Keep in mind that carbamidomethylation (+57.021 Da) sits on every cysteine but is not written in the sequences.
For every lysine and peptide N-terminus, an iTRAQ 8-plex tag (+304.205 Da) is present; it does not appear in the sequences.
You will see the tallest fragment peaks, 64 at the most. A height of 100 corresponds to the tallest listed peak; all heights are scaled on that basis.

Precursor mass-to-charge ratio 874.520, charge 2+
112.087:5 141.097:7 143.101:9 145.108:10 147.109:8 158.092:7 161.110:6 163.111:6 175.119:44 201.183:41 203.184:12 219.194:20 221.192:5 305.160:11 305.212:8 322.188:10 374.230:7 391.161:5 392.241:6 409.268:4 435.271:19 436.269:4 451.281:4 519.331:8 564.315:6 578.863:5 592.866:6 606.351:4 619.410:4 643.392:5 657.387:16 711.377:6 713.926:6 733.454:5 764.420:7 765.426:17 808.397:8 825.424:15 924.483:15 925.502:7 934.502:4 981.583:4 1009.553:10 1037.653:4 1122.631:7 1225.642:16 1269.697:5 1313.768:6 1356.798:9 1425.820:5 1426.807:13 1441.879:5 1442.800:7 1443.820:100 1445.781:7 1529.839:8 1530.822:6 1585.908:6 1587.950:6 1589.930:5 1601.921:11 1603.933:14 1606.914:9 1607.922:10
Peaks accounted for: 175.119: y_1, 322.188: y_2, 435.271: y_3, 564.315: y_4, 711.377: y_5, 825.424: y_6, 924.483: y_7, 1356.798: y_8, 392.241: b_1, 1037.653: b_4, 519.331: b_4^2+, 592.866: b_5^2+, 1313.768: b_6, 657.387: b_6^2+, 713.926: b_7^2+, 158.092: y_1-17, 305.160: y_2-17, 808.397: y_6-17, 391.161: int. NFE, 112.087: imm. R-17, 305.212: tag ion
Sequences that fit:
* SKVNFEIFR, 0.99
Monoisotopic mass: 1747.0242 Da
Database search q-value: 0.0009
Neutral mass: 1747.025 Da
Residues whose order the peaks leave open: none

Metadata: This one is from Phaeodactylum tricornutum. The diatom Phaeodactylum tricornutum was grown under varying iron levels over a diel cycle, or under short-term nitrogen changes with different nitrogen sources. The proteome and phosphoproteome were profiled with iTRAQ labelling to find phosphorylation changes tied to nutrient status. Sample conditions: material: cells. Digestion protease: trypsin. Instrument of acquisition: LTQ Orbitrap Velos.